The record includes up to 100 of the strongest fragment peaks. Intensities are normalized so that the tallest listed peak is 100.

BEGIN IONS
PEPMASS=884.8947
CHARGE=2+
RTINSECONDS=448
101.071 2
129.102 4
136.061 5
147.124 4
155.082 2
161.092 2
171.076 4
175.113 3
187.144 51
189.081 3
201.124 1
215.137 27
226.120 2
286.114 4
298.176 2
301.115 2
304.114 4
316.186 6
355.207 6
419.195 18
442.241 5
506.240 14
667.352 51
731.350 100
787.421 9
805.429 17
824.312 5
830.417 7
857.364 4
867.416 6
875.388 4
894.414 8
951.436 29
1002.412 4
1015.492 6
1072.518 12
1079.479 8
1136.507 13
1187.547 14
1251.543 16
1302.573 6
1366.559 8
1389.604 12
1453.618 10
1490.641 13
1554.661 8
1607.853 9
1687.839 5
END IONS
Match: TITSDN(+0.98)GQGYPQSPM(+15.99)R (0.80); TITSDN(+0.98)GQGYPQSP(+15.99)MR (0.15)
Identified fragments (first sequence):
506.240	y4
731.350	y6
894.414	y7
951.436	y8
1079.479	y9
1136.507	y10
1251.543	y11
1366.559	y12
1453.618	y13
1554.661	y14
215.137	b2
316.186	b3
875.388	b9
355.207	y3-CH4SO
442.241	y4-CH4SO
667.352	y6-CH4SO
830.417	y7-CH4SO
1015.492	y9-CH4SO
1072.518	y10-CH4SO
1187.547	y11-CH4SO
1302.573	y12-CH4SO
1389.604	y13-CH4SO
1490.641	y14-CH4SO
298.176	b3-H2O
857.364	b9-H2O
187.144	a2
226.120	int PQ
301.115	int N(+0.98)GQ
304.114	int TSD
101.071	imm(Q)

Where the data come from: Digestion was done with trypsin.